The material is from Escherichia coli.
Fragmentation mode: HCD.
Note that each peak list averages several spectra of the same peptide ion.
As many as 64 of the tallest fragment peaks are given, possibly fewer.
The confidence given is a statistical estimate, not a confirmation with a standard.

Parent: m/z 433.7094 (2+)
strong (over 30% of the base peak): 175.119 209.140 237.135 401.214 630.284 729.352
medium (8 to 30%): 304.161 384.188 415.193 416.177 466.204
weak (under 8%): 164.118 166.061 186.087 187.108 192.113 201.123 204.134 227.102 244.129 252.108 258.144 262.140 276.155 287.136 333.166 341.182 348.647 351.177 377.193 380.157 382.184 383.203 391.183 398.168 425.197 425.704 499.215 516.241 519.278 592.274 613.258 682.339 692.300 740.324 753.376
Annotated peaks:
m/z 175.119: y1
m/z 304.161: y2
m/z 401.214: y3
m/z 516.241: y4
m/z 630.284: y5
m/z 729.352: y6
m/z 237.135: b2
m/z 351.177: b3
m/z 466.204: b4
m/z 692.300: b6
m/z 287.136: y2-NH3
m/z 383.203: y3-H2O
m/z 384.188: y3-NH3
m/z 499.215: y4-NH3
m/z 613.258: y5-NH3
m/z 333.166: b3-H2O
m/z 209.140: a2
m/z 425.197: p-NH3²⁺
m/z 227.102: int. PE
m/z 425.704: p-NH3²⁺+i
Best candidate: HVNDPER
Conf.: 99%
Mods: none
Chemical formula: C35H55N13O13
Intensity explained: 82%
From protein: Glucose-1-phosphate thymidylyltransferase 1 (rfbA, P37744)
Position in protein: 139-145
Protein's organism: Escherichia coli
Order not fixed by the main ion series: none